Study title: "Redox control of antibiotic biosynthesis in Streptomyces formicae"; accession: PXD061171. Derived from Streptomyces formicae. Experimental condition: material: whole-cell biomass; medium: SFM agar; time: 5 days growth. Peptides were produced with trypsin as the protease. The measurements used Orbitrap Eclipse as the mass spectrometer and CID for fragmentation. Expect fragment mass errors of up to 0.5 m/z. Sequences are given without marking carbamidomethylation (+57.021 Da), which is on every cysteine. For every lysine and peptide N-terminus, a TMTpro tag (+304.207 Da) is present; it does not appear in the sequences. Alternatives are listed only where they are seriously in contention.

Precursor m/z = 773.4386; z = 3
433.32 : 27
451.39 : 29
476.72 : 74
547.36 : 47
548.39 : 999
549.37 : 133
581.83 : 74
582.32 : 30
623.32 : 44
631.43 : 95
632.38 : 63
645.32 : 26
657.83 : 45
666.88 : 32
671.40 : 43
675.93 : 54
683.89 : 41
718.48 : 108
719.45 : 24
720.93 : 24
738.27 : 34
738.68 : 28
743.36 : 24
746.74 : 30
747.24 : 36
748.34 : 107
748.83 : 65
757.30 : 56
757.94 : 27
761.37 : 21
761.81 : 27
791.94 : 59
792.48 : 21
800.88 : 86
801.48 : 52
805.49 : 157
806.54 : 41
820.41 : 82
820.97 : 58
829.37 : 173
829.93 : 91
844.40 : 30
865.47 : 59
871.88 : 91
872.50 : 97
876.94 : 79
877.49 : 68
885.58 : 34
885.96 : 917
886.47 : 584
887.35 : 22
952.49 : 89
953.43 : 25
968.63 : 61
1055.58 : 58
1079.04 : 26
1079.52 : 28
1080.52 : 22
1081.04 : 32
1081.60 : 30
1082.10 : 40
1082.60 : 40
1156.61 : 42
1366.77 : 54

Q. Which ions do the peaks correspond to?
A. y1 = 451.39, b7^2 = 476.72, y2 = 548.39, y2 iso1 = 549.37, b9^2 = 581.83, b4 = 631.43, y10^2 = 683.89, y4 = 718.48, y4 iso1 = 719.45, b12-H2O^2 = 748.34, b13^2 = 800.88, y5 = 805.49, y5 iso1 = 806.54, b14-H2O^2 = 820.41, b14^2 = 829.37, b6 = 865.47, b15^2 = 885.96, b7 = 952.49, b7 iso1 = 953.43, y6 = 968.63, y7 = 1055.58, y8 = 1156.61, y10 = 1366.77

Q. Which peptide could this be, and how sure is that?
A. GPTAPHSPLTSYSGIPK (firm, 99%)

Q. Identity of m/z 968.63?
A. You are looking at y6 at m/z 968.63, which corresponds to the last 6 residues (YSGIPK), charge 1+.

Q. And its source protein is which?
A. chitinase (KY5_5494c, A0A291QFX2), residues 475 to 491; it is shared, with other genes numbering 1.

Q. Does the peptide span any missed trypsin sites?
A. Count: 0.

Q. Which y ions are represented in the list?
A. y1, y2, y4, y5, y6, y7, y8 and y10.